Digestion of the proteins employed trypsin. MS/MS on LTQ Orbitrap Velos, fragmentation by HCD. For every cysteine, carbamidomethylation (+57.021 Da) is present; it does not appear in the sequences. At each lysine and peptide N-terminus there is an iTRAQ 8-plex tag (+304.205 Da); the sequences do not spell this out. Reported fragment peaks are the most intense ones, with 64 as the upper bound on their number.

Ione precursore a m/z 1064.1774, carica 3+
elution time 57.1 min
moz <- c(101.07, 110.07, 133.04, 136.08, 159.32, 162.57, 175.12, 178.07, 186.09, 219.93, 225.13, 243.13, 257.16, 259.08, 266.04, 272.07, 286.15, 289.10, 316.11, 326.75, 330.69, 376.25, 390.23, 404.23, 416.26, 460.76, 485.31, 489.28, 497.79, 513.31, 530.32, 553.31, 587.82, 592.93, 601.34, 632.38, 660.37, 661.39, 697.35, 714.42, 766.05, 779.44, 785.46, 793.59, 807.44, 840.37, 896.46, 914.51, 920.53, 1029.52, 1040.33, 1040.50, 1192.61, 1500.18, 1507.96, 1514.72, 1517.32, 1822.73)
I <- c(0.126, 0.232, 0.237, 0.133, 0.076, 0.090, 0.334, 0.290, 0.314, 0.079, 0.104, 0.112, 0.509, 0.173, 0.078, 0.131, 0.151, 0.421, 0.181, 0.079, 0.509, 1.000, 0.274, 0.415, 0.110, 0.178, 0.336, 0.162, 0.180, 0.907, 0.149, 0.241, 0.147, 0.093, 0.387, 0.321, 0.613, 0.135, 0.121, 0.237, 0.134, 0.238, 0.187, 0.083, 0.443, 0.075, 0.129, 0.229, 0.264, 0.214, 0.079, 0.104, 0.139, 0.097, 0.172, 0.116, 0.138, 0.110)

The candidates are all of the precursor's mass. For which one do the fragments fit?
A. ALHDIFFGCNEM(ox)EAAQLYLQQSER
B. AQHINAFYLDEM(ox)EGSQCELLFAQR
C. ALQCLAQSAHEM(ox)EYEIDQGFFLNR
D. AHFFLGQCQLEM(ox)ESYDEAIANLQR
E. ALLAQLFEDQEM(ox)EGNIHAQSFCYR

D. Matches among the b and y ions: 2 for A, 2 for B, 2 for C, 21 for D and 2 for E.

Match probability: 99%
Fragment matches:
* 101.07 = immonium Q
* 110.07 = immonium H
* 133.04 = immonium C(cam)
* 136.08 = immonium Y
* 175.12 = y1
* 186.09 = int GQ
* 257.16 = b2 2+
* 286.15 = y2-NH3
* 289.10 = int QC
* 316.11 = int DEA
* 330.69 = b3 2+
* 376.25 = b1
* 404.23 = b4 2+
* 416.26 = y3
* 460.76 = b5 2+
* 485.31 = a2
* 489.28 = b6 2+
* 513.31 = b2
* 530.32 = y4
* 553.31 = b7 2+
* 601.34 = y5
* 632.38 = a3
* 660.37 = b3
* 697.35 = b9 2+
* 714.42 = y6
* 779.44 = a4
* 785.46 = y7
* 807.44 = b4
* 914.51 = y8
* 920.53 = b5
* 1029.52 = y9
* 1192.61 = y10
* 1500.18 = b23-NH3 2+